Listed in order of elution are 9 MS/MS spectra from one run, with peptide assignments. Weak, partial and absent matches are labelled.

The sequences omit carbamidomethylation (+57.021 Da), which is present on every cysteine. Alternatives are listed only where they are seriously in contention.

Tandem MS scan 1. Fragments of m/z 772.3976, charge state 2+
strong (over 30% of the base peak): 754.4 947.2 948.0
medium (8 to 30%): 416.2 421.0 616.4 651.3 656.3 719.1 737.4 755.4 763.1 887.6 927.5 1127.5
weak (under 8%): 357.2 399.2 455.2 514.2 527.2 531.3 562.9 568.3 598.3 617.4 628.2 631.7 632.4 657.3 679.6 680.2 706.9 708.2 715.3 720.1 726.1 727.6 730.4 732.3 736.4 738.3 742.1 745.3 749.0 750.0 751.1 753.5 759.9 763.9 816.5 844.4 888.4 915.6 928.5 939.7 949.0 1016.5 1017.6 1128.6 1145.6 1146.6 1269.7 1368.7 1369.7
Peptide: IQREEAAEAEAAVR isolated at M+1 (0.99)
Peak assignments: 399.2 -> y4-NH3 | 416.2 -> y4 | 598.3 -> y6-H2O | 616.4 -> y6 | 617.4 -> y6 isotope | 628.2 -> a5 | 651.3 -> y12 2+ | 656.3 -> b5 | 657.3 -> b5 isotope | 715.3 -> y13 2+ | 745.3 -> y7 | 763.1 -> parent-H2O 2+ | 816.5 -> y8 | 887.6 -> y9 | 888.4 -> y9 isotope | 927.5 -> b8 | 928.5 -> b8 isotope | 1016.5 -> y10 | 1017.6 -> y10 isotope | 1127.5 -> b10 | 1145.6 -> y11 | 1146.6 -> y11 isotope | 1269.7 -> b12 | 1368.7 -> b13 | 1369.7 -> b13 isotope

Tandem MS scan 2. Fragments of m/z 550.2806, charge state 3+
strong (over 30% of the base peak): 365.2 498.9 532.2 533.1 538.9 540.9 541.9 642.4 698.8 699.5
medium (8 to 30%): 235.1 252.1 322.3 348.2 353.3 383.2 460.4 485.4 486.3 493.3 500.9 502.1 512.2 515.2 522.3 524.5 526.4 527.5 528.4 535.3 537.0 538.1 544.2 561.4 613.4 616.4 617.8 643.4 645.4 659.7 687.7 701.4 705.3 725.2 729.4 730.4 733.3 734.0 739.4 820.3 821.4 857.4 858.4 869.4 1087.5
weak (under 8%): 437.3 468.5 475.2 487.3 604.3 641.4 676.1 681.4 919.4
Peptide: NHLPVPAVDTEHYR isolated at M+1 (0.99)
Peak assignments: 235.1 -> b2-NH3 | 252.1 -> b2 | 348.2 -> b3-NH3 | 353.3 -> y5 2+ | 365.2 -> b3 or b7 2+ | 460.4 -> y7 2+ | 475.2 -> y3 | 512.2 -> y13 3+ | 561.4 -> b5 | 604.3 -> y4 | 641.4 -> b6-NH3 | 642.4 -> y11 2+ | 698.8 -> y12 2+ | 705.3 -> y5 | 729.4 -> b7 | 730.4 -> b7 isotope | 820.3 -> y6 | 821.4 -> y6 isotope | 919.4 -> y7 | 1087.5 -> y9

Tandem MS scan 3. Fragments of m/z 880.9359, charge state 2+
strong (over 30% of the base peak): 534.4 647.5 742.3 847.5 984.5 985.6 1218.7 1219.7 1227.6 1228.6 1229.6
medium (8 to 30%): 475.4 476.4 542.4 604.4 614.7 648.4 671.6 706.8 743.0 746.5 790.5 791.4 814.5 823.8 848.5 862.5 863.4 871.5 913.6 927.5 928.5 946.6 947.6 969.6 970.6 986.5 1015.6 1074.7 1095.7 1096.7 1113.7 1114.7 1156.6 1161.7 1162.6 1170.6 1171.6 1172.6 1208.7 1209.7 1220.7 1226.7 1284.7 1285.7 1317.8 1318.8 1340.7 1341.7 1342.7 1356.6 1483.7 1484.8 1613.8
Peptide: LYAALGWGHWEAQEK isolated at M+2 (0.50); alternatively LYAALGWGHWEAQ(deam)EK isolated at M+1 (0.50)
Either deamidation, or the instrument picked a heavier isotope.
Peak assignments (first sequence): 475.4 -> y4 | 604.4 -> y5 | 742.3 -> y13 2+ or b13 2+ | 790.5 -> y6 | 823.8 -> y14 2+ | 927.5 -> y7 | 969.6 -> b9 | 984.5 -> y8 | 1170.6 -> y9 | 1227.6 -> y10 | 1284.7 -> b11 | 1340.7 -> y11 | 1483.7 -> b13

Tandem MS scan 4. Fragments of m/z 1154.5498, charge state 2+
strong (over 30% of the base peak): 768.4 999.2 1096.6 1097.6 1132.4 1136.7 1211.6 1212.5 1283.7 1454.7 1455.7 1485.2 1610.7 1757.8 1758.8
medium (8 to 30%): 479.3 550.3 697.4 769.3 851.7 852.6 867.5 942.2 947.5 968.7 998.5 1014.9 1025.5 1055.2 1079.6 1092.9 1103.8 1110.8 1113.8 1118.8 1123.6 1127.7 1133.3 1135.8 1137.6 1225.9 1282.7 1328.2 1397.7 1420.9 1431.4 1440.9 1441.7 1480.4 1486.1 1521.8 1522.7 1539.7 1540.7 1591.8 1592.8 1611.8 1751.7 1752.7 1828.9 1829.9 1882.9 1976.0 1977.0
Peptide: TPILMCHGDADQTVAFAFGQK isolated at M+1 (0.99)
Peak assignments: 479.3 -> y4 | 550.3 -> y5 | 697.4 -> y6 | 768.4 -> y7 | 769.3 -> y7 isotope | 867.5 -> y8 | 942.2 -> y17 2+ | 968.7 -> y9 | 998.5 -> y18 2+ | 1025.5 -> b9 | 1055.2 -> y19 2+ | 1079.6 -> y10-NH3 | 1096.6 -> y10 | 1097.6 -> y10 isotope | 1103.8 -> y20 2+ | 1211.6 -> y11 or b11 | 1282.7 -> y12 | 1397.7 -> y13 | 1454.7 -> y14 | 1455.7 -> y14 isotope | 1521.8 -> b14-H2O | 1539.7 -> b14 | 1540.7 -> b14 isotope | 1591.8 -> y15 | 1610.7 -> b15 | 1611.8 -> b15 isotope | 1751.7 -> y16 | 1752.7 -> y16 isotope | 1757.8 -> b16 | 1758.8 -> b16 isotope | 1828.9 -> b17 | 1829.9 -> b17 isotope | 1882.9 -> y17 | 1976.0 -> b18 | 1977.0 -> b18 isotope

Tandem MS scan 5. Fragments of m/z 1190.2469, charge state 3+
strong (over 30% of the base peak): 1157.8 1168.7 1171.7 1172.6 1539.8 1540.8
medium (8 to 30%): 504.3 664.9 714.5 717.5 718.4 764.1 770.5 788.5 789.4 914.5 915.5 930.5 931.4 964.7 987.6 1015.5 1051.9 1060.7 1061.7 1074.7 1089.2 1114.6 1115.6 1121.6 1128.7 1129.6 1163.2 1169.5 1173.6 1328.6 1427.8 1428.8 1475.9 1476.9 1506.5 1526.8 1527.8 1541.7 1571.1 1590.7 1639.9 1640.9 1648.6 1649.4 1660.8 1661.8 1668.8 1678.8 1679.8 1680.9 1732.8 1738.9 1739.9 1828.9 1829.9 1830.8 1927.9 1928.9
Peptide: KAVQESENEIAEVVIVCEPEQASLMM(ox)GGLHPR isolated at M+2 (0.45); alternatively KAVQESENEIAEVVIVCEPEQASLM(ox)MGGLHPR isolated at M+2 (0.45)
Same sequence; the site is what is uncertain.
Peak assignments (first sequence): 664.9 -> b12 2+ | 714.5 -> b13 2+ | 764.1 -> b14 2+ | 770.5 -> y14 2+ | 914.5 -> y8 | 964.7 -> y17 2+ | 1015.5 -> b9 | 1061.7 -> y19-H2O 2+ | 1114.6 -> y10 | 1115.6 -> y10 isotope | 1128.7 -> b10 | 1129.6 -> b10 isotope | 1171.7 -> a11 | 1328.6 -> b12 | 1427.8 -> b13 | 1428.8 -> b13 isotope | 1506.5 -> y27 2+ | 1526.8 -> b14 | 1527.8 -> b14 isotope | 1539.8 -> y14 | 1540.8 -> y14 isotope | 1571.1 -> y28 2+ or b29-H2O 2+ | 1639.9 -> b15 | 1640.9 -> b15 isotope | 1648.6 -> b30 2+ | 1668.8 -> y15 | 1738.9 -> b16 | 1739.9 -> b16 isotope | 1828.9 -> y16 | 1829.9 -> y16 isotope | 1927.9 -> y17 | 1928.9 -> y17 isotope

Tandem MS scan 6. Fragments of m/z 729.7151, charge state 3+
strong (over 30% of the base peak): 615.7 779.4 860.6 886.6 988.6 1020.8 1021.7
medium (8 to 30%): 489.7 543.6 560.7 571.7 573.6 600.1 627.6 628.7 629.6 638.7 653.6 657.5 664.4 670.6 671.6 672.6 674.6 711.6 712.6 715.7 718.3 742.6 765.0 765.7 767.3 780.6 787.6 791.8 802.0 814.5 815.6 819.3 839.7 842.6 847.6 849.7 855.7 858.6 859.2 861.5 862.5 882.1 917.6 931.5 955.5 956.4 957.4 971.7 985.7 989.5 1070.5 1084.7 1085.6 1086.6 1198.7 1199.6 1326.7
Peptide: QFPVVVGSAAELGAWNAGEGVK isolated at M+1 (0.95)
Peak assignments: 600.1 -> b12 2+ | 615.7 -> y12 2+ | 628.7 -> b13 2+ | 670.6 -> b6 | 671.6 -> b6 isotope | 674.6 -> y7 | 814.5 -> b8 | 842.6 -> y8-H2O | 860.6 -> y8 | 861.5 -> y8 isotope | 931.5 -> y9 | 956.4 -> y20 2+ or b10 | 988.6 -> y10 | 989.5 -> y10 isotope | 1020.8 -> b21 2+ | 1085.6 -> b11 | 1086.6 -> b11 isotope | 1198.7 -> b12 | 1199.6 -> b12 isotope | 1326.7 -> b14

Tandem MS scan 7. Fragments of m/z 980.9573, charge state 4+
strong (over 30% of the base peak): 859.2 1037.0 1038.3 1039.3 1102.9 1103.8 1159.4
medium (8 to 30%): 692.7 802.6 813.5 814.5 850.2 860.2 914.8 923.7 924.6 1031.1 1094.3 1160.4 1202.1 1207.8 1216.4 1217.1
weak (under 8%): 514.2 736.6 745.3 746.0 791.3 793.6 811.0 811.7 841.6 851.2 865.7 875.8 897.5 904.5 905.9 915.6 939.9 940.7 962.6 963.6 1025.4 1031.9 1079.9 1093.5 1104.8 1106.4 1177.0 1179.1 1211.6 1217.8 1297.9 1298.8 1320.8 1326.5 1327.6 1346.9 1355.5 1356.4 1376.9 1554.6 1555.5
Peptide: HYPGQTEPDGEDYNIEPVEEGPRPFFCLLDTGLK isolated at M+1 (0.45); alternatively HYPGQTEPDGEDYN(deam)IEPVEEGPRPFFCLLDTGLK (0.30)
Either deamidation, or the instrument picked a heavier isotope.
Peak assignments (first sequence): 692.7 -> y18 3+ | 745.3 -> b13 2+ | 802.6 -> b14 2+ | 813.5 -> b7 | 814.5 -> b7 isotope | 859.2 -> b15 2+ | 923.7 -> b16 2+ | 939.9 -> y16 2+ | 1025.4 -> b9 | 1038.3 -> y18 2+ | 1102.9 -> y19 2+ | 1159.4 -> y20 2+ | 1179.1 -> b21 2+ | 1202.1 -> b31 3+ | 1211.6 -> b11 | 1216.4 -> y21 2+ | 1297.9 -> y22 2+ | 1326.5 -> b12 | 1327.6 -> b12 isotope

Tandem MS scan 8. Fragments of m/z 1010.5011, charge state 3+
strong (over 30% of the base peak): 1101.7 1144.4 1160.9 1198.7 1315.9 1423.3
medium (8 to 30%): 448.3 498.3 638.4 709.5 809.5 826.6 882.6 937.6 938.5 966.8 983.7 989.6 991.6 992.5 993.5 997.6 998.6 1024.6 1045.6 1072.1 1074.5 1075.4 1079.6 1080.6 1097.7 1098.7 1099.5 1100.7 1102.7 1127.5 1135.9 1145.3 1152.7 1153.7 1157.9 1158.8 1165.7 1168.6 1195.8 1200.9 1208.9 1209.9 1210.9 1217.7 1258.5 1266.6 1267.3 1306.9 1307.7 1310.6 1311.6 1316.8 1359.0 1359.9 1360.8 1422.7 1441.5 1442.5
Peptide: LNSLADVLGMSQQEVMSAQSDLAEQAYK isolated at M+3 (0.80)
Peak assignments: 638.4 -> y5 | 709.5 -> y6 | 809.5 -> b8-NH3 | 826.6 -> b8 | 937.6 -> y8 | 997.6 -> b10-NH3 | 1024.6 -> y9 | 1045.6 -> b20 2+ | 1101.7 -> b11 | 1102.7 -> b11 isotope | 1152.7 -> y10 | 1153.7 -> y10 isotope | 1157.9 -> y21 2+ | 1310.6 -> y12 | 1311.6 -> y12 isotope

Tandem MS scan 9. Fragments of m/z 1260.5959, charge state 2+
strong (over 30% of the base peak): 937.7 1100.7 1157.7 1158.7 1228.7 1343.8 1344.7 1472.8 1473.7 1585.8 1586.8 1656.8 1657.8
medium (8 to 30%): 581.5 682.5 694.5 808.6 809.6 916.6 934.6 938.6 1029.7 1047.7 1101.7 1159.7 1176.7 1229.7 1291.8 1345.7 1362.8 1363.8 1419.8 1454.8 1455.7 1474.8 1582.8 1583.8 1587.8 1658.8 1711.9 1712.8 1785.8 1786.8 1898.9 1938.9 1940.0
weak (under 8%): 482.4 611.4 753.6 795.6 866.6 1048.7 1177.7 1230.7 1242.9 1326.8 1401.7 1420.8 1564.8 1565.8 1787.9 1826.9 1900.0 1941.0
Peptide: AYSIDALEALEDAGYENLCFVR isolated at M+1 (0.99)
Peak assignments: 581.5 -> y4 | 694.5 -> y5 | 808.6 -> y6 | 809.6 -> y6 isotope | 916.6 -> b9-H2O | 934.6 -> b9 | 937.7 -> y7 | 938.6 -> y7 isotope | 1029.7 -> b10-H2O | 1047.7 -> b10 | 1048.7 -> b10 isotope | 1100.7 -> y8 | 1101.7 -> y8 isotope | 1157.7 -> y9 | 1158.7 -> y9 isotope | 1176.7 -> b11 | 1177.7 -> b11 isotope | 1228.7 -> y10 | 1229.7 -> y10 isotope | 1291.8 -> b12 | 1326.8 -> y11-NH3 | 1343.8 -> y11 | 1344.7 -> y11 isotope | 1362.8 -> b13 | 1363.8 -> b13 isotope | 1401.7 -> b14-H2O | 1419.8 -> b14 | 1420.8 -> b14 isotope | 1454.8 -> y12-H2O | 1455.7 -> y12-NH3 | 1472.8 -> y12 | 1473.7 -> y12 isotope | 1564.8 -> b15-H2O | 1565.8 -> b15-NH3 | 1582.8 -> b15 | 1583.8 -> b15 isotope | 1585.8 -> y13 | 1586.8 -> y13 isotope | 1656.8 -> y14 | 1657.8 -> y14 isotope | 1711.9 -> b16 | 1712.8 -> b16 isotope | 1785.8 -> y15 | 1786.8 -> y15 isotope | 1898.9 -> y16 | 1900.0 -> y16 isotope | 1938.9 -> b18 | 1940.0 -> b18 isotope

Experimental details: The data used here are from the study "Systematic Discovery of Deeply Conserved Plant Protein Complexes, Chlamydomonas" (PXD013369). The material is from Chlamydomonas reinhardtii. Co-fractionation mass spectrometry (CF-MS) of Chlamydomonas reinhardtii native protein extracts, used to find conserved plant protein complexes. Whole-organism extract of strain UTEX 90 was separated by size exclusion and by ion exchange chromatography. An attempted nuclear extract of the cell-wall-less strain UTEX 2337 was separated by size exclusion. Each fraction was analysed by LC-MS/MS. Native lysis (liquid N2 grinding, freeze-thaw, NP40 buffer, sonication) or CelLytic PN nuclear extraction; SEC (BioSep-SEC-s4000) or mixed-bed ion exchange (PolyWAX-PolyWAX-PolyCAT); trypsin digestion (SP3 or in solution); C18 desalting; 75 min topspeed CID LC-MS/MS on Orbitrap Fusion or Fusion Lumos. Sample conditions: run type: fraction series; material: whole cells; fraction: 50. Digestion of the proteins employed trypsin. Note that fragmentation was by CID. Fragment tolerance: 0.5 m/z.